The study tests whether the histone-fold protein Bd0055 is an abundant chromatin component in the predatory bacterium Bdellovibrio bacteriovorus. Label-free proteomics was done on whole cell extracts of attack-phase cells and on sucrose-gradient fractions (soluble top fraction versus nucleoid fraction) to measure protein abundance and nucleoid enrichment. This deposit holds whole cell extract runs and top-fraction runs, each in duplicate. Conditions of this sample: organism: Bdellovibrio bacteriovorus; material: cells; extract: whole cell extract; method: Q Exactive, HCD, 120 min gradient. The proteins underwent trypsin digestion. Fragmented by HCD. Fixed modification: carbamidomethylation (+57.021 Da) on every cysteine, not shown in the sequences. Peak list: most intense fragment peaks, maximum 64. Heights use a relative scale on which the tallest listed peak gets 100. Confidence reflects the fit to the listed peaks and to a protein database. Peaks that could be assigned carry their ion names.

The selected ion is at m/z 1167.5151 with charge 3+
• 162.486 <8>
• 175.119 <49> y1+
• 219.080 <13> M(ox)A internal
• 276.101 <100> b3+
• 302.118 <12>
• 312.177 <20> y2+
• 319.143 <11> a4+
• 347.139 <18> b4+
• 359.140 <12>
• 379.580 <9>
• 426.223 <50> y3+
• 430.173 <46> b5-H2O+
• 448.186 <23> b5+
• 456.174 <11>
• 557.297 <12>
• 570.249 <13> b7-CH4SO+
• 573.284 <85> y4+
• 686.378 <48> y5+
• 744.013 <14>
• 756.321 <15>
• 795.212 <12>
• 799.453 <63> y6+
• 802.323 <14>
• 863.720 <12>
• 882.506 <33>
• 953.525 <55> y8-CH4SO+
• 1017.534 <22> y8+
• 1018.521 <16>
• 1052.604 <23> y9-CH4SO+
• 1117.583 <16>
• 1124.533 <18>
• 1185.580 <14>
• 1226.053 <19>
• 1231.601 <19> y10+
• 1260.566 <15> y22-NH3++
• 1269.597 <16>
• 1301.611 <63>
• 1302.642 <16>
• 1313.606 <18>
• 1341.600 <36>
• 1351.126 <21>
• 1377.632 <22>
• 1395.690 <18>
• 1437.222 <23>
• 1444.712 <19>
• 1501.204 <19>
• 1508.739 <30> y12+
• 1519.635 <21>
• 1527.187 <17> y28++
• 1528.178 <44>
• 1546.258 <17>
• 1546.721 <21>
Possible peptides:
- AGM(ox)ATGEDAGSSGFGGYAFNQNYDVAM(ox)LLFNHR, high
Molecular formula: C151H218N42O51S2
Calculated monoisotopic mass: 3499.5198 Da
Mass error: +1.1 ppm
Share of listed intensity explained: 54%
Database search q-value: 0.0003
Protein: Alginate export domain-containing protein (Bd3348, Q6MI29)
Residues whose order the peaks leave open: A1-M3, G6-Q21, N22-Y23, D24-V25, A26-M27